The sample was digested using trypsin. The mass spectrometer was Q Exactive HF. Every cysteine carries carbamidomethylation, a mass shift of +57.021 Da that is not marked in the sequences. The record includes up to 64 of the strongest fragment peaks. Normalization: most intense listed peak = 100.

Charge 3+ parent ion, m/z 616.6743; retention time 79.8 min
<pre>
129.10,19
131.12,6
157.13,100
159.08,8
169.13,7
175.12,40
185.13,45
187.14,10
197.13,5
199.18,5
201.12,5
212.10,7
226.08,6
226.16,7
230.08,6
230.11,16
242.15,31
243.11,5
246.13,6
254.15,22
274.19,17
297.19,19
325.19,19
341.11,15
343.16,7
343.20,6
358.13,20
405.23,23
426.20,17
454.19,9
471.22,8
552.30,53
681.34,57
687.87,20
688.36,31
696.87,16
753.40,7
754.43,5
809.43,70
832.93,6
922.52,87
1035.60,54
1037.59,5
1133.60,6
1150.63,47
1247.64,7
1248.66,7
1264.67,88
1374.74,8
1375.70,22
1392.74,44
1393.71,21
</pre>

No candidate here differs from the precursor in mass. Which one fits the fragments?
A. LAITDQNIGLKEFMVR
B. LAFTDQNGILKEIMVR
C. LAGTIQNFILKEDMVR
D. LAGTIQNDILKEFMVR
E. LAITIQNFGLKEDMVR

It is D, LAGTIQNDILKEFMVR. How many b and y ions match? 8 for A, 4 for B, 11 for C, 16 for D and 4 for E.

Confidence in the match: very strong
What each peak is: y1 (175.12); y2 (274.19); y3 (405.23); y4 (552.30); y5 (681.34); y6 (809.43); y7 (922.52); y8 (1035.60); y9 (1150.63); y10 (1264.67); y11 (1392.74); y11++ (696.87); y12++ (753.40); b2 (185.13); b3 (242.15); b4 (343.20); y9-NH3 (1133.60); y10-NH3 (1247.64); y11-NH3 (1375.70); y11-H2O++ (687.87); y11-NH3++ (688.36); b4-H2O (325.19); a2 (157.13); int. GT (159.08); int. AGT-H2O (212.10); int. ND (230.08); int. AGT (230.11); int. QN (243.11); int. NDI (343.16); int. QND (358.13); int. IQND (471.22)